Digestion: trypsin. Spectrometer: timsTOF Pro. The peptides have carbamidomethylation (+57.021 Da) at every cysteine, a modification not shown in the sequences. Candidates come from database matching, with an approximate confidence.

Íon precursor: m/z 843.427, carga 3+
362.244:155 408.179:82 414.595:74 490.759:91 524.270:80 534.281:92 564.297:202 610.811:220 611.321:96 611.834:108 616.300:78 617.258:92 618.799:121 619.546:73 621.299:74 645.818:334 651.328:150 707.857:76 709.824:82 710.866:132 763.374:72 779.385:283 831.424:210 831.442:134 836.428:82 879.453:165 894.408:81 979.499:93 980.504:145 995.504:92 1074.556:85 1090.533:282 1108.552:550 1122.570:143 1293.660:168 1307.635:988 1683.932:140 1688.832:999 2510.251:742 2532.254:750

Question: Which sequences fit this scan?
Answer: DTFTRPIYAGNALETVQSSDSKK
How sure: 99%

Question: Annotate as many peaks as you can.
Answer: 362.244: y3, 564.297: y5, 651.328: y6, 779.385: y7, 979.499: y9, 1108.552: y10, 611.321: y11++, 621.299: b5, 831.442: b7, 1122.570: b10, 618.799: b11++, 1307.635: b12, 710.866: b13++, 1090.533: y10-H2O, 1074.556: y20-NH3++, 524.270: b9-H2O++, 645.818: b12-NH3++

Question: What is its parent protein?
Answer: Electron transfer flavoprotein subunit alpha (CCNA_00763, A0A0H3C7R1), residues 121 to 143.

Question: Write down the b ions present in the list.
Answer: b5, b7, b10, b11, b12 and b13.

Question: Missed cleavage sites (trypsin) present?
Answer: 1; cleavage was missed after K22.

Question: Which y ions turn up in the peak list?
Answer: y3, y5, y6, y7, y9, y10 and y11.